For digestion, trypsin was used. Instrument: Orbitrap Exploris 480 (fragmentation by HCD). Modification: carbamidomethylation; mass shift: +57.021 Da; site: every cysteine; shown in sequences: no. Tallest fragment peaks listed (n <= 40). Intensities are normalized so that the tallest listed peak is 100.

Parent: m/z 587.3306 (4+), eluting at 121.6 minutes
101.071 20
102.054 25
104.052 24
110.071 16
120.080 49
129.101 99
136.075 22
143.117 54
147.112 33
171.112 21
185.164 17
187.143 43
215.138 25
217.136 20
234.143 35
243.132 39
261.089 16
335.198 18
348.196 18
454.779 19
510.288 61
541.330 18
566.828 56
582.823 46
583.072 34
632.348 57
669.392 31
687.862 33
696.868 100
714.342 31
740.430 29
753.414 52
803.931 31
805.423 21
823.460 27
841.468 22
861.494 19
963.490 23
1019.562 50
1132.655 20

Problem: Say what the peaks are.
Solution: y1 = 147.112; y2 = 234.143; y8 = 861.494; y10 = 1019.562; y10^2+ = 510.288; y11 = 1132.655; y11^2+ = 566.828; y12^2+ = 632.348; y13^2+ = 696.868; y14^2+ = 753.414; y15^2+ = 803.931; b2 = 171.112; b5 = 541.330; b6 = 669.392; b6^2+ = 335.198; b7 = 740.430; b8 = 841.468; y1-H2O = 129.101; y13-H2O^2+ = 687.862; b8-H2O = 823.460; a2 = 143.117; precursor-H2O^4+ = 582.823; precursor-NH3^4+ = 583.072; int TI-CO = 187.143; int TI = 215.138; int LE = 243.132; int EM = 261.089; Imm-Q = 101.071; Imm-E = 102.054; Imm-M = 104.052

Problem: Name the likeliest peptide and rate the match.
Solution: GLKLEQATIEMLGTADKITVSK
Reliability: probable

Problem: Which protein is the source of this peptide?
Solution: Chaperonin GroEL (groL, A0A414L7M1, Bacteroides intestinalis), residues 306 to 327.

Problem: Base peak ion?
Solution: m/z 696.868 is identified as y13^2+, representing the last 13 residues (EMLGTADKITVSK), charge 2+.